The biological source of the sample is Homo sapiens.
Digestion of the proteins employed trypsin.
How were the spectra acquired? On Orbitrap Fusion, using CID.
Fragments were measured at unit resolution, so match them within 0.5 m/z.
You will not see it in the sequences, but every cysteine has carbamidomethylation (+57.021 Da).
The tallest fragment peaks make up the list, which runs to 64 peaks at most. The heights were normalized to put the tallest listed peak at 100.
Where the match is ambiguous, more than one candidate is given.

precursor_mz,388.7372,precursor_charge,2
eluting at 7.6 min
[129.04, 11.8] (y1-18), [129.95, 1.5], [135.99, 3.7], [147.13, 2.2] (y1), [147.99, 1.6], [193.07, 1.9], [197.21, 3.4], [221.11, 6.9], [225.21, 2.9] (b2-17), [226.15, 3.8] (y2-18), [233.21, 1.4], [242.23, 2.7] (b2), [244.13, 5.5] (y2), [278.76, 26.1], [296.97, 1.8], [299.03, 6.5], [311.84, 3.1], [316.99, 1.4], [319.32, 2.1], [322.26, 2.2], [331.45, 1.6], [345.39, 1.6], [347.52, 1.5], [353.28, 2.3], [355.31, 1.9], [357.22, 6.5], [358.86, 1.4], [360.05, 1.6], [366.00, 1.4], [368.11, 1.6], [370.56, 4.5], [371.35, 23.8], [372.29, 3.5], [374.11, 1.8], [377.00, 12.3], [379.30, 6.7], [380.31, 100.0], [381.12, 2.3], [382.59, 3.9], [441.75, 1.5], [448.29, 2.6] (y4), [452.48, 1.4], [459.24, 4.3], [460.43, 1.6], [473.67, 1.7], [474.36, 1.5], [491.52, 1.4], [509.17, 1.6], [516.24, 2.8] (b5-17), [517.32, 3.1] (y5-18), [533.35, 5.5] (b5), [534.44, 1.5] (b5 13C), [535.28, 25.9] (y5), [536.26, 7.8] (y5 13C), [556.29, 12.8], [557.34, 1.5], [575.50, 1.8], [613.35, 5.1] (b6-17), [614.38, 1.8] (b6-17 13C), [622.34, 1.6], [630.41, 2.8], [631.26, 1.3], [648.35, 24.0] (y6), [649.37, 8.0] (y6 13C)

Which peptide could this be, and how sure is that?
KISGFPK
Conf.: probable
Not ruled out: KLSGFPK - outside chance

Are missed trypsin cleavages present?
1 altogether: after K1.

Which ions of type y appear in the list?
y1, y2, y4, y5 and y6.